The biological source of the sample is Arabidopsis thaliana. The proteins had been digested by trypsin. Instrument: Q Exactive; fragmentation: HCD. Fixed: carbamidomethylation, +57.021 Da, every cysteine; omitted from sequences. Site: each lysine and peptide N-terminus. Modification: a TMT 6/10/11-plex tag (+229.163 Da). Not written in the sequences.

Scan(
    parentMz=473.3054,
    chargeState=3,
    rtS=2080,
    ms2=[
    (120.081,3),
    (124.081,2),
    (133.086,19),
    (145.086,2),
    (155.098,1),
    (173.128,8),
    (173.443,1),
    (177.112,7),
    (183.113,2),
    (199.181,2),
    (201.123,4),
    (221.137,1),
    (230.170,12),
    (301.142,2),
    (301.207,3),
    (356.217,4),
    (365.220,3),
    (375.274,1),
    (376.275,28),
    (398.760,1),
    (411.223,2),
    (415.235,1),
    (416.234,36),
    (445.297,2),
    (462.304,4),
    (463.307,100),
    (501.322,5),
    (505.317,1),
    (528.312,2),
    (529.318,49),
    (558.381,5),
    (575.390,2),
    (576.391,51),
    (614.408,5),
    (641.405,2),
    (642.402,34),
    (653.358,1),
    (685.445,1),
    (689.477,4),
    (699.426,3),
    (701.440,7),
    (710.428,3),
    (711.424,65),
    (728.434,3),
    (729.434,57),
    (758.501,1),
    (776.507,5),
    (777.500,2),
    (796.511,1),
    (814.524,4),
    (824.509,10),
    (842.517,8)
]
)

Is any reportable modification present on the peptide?
None to report.

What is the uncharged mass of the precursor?
The neutral mass is 1416.894 Da, from (m/z − 1.00728) × 3.

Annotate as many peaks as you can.
463.307 → y2
711.424 → b5-H2O
729.434 → b5
576.391 → y3
529.318 → b3
416.234 → b2
642.402 → b4
376.275 → y1
230.170 → tag ion
824.509 → b6-H2O
173.128 → internal LS-CO
842.517 → b6
701.440 → a5
776.507 → y5
501.322 → a3
558.381 → y3-H2O
614.408 → a4
689.477 → y4
814.524 → a6
201.123 → internal LS
301.207 → b1
183.113 → internal LS-H2O
445.297 → y6^2
758.501 → y5-H2O

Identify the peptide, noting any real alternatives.
* ADLLSILSK | 0.99